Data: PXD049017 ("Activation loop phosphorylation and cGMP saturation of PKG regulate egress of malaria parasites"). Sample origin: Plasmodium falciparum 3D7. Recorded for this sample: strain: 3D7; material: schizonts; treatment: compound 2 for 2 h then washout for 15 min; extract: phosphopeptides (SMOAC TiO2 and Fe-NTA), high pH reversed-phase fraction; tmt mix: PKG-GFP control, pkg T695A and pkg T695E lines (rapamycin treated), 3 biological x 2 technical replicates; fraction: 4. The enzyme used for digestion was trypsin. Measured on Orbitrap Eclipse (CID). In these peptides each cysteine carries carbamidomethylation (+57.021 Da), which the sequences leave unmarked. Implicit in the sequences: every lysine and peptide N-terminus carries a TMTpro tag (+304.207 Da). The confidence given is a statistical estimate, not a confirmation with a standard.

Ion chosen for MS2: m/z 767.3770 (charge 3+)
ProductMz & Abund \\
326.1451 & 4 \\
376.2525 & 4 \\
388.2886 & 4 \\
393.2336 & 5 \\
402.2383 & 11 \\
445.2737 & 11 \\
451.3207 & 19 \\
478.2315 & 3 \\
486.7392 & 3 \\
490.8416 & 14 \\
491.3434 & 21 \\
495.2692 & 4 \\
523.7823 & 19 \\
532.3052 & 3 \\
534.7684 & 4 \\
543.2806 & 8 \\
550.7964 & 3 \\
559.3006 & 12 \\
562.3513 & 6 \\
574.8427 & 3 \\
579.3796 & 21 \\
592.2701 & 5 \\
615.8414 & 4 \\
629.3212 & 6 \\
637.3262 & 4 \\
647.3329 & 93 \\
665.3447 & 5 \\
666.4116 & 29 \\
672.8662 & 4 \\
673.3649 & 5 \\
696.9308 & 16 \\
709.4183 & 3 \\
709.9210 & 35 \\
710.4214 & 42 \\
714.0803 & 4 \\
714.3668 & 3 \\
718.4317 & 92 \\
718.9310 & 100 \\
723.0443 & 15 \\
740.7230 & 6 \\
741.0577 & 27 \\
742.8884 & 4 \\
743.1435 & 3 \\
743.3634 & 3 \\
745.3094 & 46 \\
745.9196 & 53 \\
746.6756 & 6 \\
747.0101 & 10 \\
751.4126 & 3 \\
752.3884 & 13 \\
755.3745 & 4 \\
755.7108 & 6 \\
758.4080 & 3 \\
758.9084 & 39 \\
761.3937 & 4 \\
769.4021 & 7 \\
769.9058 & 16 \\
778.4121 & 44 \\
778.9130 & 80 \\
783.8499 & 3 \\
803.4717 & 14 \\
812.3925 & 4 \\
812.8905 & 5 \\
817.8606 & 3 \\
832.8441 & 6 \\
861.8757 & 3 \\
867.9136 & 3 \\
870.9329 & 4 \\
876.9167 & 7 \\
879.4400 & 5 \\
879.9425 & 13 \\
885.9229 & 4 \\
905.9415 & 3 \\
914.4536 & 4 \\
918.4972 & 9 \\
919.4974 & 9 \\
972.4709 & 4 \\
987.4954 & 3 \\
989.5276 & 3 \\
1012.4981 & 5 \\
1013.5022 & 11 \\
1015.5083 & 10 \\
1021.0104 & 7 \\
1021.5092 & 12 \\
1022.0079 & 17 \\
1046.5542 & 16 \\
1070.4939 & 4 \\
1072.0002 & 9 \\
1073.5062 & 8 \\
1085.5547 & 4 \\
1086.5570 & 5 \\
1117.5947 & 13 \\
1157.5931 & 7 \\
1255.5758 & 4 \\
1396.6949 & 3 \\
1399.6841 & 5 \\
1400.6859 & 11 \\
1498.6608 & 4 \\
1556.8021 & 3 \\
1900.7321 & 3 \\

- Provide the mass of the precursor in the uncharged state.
  From (m/z − 1.00728) × 3 we get 2299.109 Da.

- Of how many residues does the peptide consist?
  The peptide has 16 residues.

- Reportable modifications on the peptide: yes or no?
  Yes, the peptide is modified: phosphorylation on S2.

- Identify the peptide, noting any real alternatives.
  AS[+79.9663]SDPNNLAGADHSQK (0.90); ASS[+79.9663]DPNNLAGADHSQK (0.10)
The peaks do not settle the modification site.

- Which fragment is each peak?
  451.3207 y1; 579.3796 y2; 666.4116 y3; 803.4717 y4; 402.2383 y4 2+; 918.4972 y5; 989.5276 y6; 495.2692 y6 2+; 1046.5542 y7; 523.7823 y7 2+; 1117.5947 y8; 559.3006 y8 2+; 615.8414 y9 2+; 672.8662 y10 2+; 778.4121 y12 2+; 879.4400 y14 2+; 376.2525 b1; 745.3094 b4; 817.8606 b13 2+; 562.3513 y2-NH3; 393.2336 y4-H2O 2+; 769.4021 y12-H2O 2+; 769.9058 y12-NH3 2+; 870.9329 y14-NH3 2+; 445.2737 b2-H3PO4; 532.3052 b3-H3PO4; 647.3329 b4-H3PO4; 972.4709 b7-H3PO4; 1085.5547 b8-H3PO4; 1399.6841 b12-H3PO4; 812.3925 b14-H3PO4 2+; 326.1451 internal PNN; 673.3649 y10 2+ M+1; 778.9130 y12 2+ M+1; 812.8905 b14-H3PO4 2+ M+1; 919.4974 y5 M+1; 1086.5570 b8-H3PO4 M+1

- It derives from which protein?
  LEM3/CDC50 family protein, putative (PF3D7_1029400, Q8IJB1), residues 479 to 494.

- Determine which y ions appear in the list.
  y1, y2, y3, y4, y5, y6, y7, y8, y9, y10, y12 and y14.